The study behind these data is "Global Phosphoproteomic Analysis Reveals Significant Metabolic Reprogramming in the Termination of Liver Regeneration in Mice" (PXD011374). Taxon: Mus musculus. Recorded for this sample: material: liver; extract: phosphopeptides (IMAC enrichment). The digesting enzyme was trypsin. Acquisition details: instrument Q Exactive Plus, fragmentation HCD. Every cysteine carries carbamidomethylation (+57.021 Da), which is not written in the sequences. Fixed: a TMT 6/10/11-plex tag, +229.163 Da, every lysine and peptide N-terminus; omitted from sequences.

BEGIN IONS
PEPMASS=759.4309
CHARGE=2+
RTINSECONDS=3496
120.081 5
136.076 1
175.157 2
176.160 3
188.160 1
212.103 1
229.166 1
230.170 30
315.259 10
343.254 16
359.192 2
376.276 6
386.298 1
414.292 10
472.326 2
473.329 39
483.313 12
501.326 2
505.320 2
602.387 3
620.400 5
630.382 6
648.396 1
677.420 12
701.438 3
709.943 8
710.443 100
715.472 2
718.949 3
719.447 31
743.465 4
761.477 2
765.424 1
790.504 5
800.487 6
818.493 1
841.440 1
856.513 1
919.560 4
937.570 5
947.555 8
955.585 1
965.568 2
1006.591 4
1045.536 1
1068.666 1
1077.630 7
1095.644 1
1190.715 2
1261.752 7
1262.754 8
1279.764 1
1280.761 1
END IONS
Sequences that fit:
1. IAS[Phospho]FLGFPK (prob. 0.99)
Modifications: phosphorylation on S3
Formula: C65[13C]8H115N12[15N]2O18P
Theoretical neutral mass: 1516.8460 Da
Mass error: +0.8 ppm
Bonds covered: 8 of 8
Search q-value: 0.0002
Taxon: Mus musculus
Observed mass: 1516.847 Da
Residues the ladder does not order: none
Ions assigned:
immonium F	120.081
tag ion	230.170
a1+	315.259
b1+	343.254
y1+	376.276
a2+	386.298
b2+	414.292
y2+	473.329
b3-H3PO4+	483.313
y3-H2O+	602.387
y3+	620.400
b4-H3PO4+	630.382
y4+	677.420
parent-H3PO4++	710.443
b5-H3PO4+	743.465
y5+	790.504
b6-H3PO4+	800.487
b5+	841.440
y6+	937.570
b7-H3PO4+	947.555
y7-H3PO4+	1006.591
b7+	1045.536
y8-H3PO4+	1077.630